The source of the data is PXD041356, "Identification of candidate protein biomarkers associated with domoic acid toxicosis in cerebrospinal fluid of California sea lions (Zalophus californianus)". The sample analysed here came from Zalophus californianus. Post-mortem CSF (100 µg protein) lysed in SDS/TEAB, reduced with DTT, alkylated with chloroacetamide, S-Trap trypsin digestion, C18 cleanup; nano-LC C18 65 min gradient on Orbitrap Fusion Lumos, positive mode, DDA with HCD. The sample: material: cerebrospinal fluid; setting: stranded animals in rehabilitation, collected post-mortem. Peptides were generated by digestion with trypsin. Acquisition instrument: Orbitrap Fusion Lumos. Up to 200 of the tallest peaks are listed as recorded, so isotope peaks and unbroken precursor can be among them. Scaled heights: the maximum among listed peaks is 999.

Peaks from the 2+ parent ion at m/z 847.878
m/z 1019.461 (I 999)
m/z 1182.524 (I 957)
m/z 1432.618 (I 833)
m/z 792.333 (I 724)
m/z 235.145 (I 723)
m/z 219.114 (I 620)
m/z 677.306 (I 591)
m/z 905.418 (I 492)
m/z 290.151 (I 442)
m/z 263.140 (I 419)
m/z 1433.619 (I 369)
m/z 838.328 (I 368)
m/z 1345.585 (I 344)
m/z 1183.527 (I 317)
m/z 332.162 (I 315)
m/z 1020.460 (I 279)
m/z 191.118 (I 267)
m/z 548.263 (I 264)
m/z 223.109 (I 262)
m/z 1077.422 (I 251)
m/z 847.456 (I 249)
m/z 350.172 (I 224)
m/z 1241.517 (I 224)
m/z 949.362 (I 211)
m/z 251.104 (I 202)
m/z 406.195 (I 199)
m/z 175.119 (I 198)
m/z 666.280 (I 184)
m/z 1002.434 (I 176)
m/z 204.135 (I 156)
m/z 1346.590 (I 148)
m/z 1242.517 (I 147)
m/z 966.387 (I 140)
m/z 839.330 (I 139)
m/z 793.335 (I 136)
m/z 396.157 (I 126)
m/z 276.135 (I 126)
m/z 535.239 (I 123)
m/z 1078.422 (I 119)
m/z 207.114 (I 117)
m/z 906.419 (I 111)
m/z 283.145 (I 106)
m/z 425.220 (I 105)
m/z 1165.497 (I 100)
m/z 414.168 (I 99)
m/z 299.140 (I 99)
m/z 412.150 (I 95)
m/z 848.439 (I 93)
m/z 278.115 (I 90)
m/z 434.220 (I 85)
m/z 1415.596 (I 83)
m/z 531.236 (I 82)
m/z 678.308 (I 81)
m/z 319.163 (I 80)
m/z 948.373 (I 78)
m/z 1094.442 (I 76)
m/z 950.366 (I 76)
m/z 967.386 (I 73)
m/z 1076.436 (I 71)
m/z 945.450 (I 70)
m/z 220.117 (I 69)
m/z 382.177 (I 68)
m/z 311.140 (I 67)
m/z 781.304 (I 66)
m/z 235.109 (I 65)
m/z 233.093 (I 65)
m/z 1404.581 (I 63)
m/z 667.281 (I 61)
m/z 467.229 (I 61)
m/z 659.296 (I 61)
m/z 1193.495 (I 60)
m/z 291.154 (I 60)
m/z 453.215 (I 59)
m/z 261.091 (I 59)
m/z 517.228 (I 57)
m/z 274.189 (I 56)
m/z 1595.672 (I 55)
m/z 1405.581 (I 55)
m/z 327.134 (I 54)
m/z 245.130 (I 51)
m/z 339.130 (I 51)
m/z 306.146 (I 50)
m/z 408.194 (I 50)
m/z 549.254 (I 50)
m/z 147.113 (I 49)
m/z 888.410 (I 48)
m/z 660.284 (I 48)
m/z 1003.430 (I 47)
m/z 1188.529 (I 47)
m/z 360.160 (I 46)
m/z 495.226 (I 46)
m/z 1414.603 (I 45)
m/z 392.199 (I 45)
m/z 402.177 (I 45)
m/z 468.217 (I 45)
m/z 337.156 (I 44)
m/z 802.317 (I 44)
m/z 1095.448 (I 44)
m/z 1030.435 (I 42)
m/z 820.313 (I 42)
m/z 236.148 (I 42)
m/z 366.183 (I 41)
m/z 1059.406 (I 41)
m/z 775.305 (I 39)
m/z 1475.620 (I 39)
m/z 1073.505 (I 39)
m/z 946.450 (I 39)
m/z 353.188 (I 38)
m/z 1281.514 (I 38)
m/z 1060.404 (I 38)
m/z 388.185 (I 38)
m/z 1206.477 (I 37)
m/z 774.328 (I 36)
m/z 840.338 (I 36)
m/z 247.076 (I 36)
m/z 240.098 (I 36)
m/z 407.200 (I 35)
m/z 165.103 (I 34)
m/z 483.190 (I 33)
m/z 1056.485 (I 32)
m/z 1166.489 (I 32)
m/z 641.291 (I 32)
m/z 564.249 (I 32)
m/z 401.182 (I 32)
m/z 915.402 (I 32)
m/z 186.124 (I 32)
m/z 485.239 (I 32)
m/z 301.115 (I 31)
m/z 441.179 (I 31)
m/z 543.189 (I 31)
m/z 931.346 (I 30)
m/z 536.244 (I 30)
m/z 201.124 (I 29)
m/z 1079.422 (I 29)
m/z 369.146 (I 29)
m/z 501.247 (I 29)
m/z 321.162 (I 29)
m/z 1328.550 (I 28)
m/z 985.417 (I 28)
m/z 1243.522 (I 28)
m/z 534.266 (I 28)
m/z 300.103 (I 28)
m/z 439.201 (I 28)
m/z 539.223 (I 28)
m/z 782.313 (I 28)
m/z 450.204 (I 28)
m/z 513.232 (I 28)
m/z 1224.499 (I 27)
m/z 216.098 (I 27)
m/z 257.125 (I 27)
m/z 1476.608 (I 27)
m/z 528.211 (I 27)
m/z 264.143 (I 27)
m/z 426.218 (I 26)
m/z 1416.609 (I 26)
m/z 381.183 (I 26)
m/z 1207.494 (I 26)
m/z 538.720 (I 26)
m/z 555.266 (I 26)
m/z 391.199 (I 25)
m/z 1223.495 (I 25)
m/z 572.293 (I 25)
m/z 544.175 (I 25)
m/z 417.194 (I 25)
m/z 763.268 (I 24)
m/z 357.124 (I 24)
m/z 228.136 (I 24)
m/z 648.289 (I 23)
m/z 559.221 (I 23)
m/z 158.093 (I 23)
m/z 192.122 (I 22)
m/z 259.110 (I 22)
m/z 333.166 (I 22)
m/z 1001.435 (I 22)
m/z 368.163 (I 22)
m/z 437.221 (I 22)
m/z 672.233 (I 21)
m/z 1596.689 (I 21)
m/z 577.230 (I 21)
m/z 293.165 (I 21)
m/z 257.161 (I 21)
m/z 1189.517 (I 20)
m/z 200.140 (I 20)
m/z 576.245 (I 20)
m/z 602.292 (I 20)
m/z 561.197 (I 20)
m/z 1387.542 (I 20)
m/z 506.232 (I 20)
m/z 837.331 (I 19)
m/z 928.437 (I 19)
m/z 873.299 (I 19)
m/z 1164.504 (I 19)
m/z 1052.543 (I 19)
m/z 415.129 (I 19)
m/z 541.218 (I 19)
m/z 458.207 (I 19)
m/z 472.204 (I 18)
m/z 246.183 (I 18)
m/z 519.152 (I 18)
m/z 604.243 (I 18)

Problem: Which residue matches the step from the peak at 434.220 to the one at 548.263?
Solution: gap=114.043; residue=asparagine (N); residue mass=114.043

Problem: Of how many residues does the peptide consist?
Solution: Number of residues: 13.

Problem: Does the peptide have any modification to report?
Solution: Yes (carbamidomethylation on C11).

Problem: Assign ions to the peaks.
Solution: 175.119 = y1 +R | 274.189 = y2 +V | 434.220 = y3 +C(+57.02) | 548.263 = y4 +N | 677.306 = y5 +E | 792.333 = y6 +D | 905.418 = y7 +L | 453.215 = y7++ | 1019.461 = y8 +N | 1182.524 = y9 +Y | 1345.585 = y10 +Y | 1432.618 = y11 +S | 1595.672 = y12 +Y | 263.140 = b2 +VY | 350.172 = b3 +S | 513.232 = b4 +Y | 158.093 = y1-NH3 | 257.161 = y2-NH3 | 417.194 = y3-NH3 | 531.236 = y4-NH3 | 659.296 = y5-H2O | 660.284 = y5-NH3 | 774.328 = y6-H2O | 775.305 = y6-NH3 | 1002.434 = y8-NH3 | 1164.504 = y9-H2O | 1165.497 = y9-NH3 | 1328.550 = y10-NH3 | 1414.603 = y11-H2O | 1415.596 = y11-NH3 | 245.130 = b2-H2O | 332.162 = b3-H2O | 495.226 = b4-H2O | 1001.435 = b8-NH3 | 235.145 = a2 | 485.239 = a4 | 200.140 = internal NL-CO | 223.109 = internal YS-CO | 228.136 = internal NL | 233.093 = internal YS-H2O | 251.104 = internal YS | 278.115 = internal YN | 299.140 = internal YY-CO | 327.134 = internal YY | 391.199 = internal YNL | 396.157 = internal YSY-H2O | 414.168 = internal YSY | 441.179 = internal YYN | 472.204 = internal NLDE | 519.152 = internal DENC(+57.02) | 528.211 = internal SYYN | 577.230 = internal YSYY | 236.148 = a2 isotope | 264.143 = b2 isotope | 333.166 = b3-H2O isotope | 678.308 = y5 isotope | 793.335 = y6 isotope | 906.419 = y7 isotope | 1003.430 = y8-NH3 isotope | 1020.460 = y8 isotope | 1183.527 = y9 isotope | 1346.590 = y10 isotope | 1416.609 = y11-NH3 isotope | 1433.619 = y11 isotope | 1596.689 = y12 isotope

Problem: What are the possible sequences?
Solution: VYSYYNLDENC(+57.02)VR - 99%

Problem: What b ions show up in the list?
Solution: b2, b3 and b4.